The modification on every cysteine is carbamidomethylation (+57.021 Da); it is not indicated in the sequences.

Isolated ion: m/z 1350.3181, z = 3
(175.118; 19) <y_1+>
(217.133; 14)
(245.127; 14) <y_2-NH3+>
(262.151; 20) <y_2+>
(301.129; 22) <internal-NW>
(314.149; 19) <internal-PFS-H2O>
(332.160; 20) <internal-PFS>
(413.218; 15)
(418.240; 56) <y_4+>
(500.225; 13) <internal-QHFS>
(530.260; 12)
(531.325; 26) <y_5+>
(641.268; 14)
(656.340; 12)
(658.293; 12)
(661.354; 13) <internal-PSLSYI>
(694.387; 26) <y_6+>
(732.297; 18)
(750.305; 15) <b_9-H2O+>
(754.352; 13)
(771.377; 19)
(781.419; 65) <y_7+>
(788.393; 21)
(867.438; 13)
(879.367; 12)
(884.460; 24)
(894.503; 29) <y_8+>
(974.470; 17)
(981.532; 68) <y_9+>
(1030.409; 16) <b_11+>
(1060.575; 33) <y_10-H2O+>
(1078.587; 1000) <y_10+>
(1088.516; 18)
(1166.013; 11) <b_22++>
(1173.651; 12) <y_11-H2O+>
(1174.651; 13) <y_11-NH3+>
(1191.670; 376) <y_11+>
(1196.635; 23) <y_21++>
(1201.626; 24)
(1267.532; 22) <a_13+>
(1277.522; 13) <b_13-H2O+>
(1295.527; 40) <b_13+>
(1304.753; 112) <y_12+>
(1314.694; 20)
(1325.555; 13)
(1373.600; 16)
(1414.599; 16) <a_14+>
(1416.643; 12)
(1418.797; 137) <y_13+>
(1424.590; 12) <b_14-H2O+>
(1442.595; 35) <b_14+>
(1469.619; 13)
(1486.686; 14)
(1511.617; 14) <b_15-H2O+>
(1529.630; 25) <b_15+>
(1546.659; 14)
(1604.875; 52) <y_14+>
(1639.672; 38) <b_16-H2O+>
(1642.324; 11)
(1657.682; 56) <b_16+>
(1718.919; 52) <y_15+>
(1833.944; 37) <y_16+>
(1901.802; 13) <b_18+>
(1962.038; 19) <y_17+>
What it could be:
1. TSSGSGSGFFDQHFSQPFSVKDNWNILPSLSYIGVSR, probability 99%
Chemical formula: C183H266N48O57 | Theoretical neutral mass: 4047.9391 Da | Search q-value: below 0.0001 | Organism: Flavobacterium johnsoniae | Order not fixed by the main ion series: T1-D11, Q12-H13, P17-F18, S19-V20, G34-V35

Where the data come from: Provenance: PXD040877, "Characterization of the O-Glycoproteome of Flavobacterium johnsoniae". Sample source (organism): Flavobacterium johnsoniae UW101. Recorded for this sample: strain: UW101; extract: SDS-PAGE gel bands, trypsin digest. Digestion enzyme: trypsin. These spectra were measured on Orbitrap Fusion Lumos.